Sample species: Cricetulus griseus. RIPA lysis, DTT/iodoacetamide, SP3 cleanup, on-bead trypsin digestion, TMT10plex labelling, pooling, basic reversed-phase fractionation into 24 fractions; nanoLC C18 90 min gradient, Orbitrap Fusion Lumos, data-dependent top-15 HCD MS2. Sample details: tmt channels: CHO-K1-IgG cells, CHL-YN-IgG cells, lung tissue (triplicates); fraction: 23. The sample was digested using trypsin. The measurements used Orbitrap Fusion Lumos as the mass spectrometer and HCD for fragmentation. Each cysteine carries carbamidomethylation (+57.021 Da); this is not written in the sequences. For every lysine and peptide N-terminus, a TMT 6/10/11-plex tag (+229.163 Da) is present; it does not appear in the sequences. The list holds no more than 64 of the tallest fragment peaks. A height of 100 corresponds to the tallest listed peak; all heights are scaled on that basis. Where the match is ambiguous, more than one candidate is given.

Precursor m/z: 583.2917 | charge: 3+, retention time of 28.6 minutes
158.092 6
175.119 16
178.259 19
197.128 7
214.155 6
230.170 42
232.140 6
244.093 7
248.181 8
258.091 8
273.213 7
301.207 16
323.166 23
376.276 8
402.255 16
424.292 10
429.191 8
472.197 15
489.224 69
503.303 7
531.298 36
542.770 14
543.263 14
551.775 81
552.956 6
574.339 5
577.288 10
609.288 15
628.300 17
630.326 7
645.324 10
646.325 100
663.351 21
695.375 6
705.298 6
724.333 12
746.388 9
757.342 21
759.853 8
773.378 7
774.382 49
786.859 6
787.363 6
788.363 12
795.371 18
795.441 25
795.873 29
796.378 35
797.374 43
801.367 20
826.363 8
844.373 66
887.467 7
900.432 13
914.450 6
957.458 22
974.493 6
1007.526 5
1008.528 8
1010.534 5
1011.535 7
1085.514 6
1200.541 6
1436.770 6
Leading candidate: ATEDQLSERPCGR (near certain, 99%)
PTMs: only the fixed ones; Calculated monoisotopic mass: 1746.8522 Da; Mass error: +0.6 ppm; Matched intensity: 62%; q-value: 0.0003; Residues the ladder does not order: P10-C11
Assignments: 158.09: y1-17, 175.12: y1, 230.17: intact tag, 232.14: y2, 244.09: internal DQ, 258.09: internal PC, 273.21: a1, 301.21: b1, 323.17: y5^2, 402.26: b2, 472.20: y4-17, 489.22: y4, 503.30: a3, 531.30: b3, 542.77: y9-18^2, 543.26: y9-17^2, 551.78: y9^2, 577.29: parent-18^3, 609.29: y10^2, 628.30: y5-17, 630.33: b9^2, 645.32: y5, 646.33: b4, 724.33: y12^2, 746.39: a5, 774.38: b5, 844.37: y7-17, 887.47: b6, 974.49: b7, 1200.54: y10-17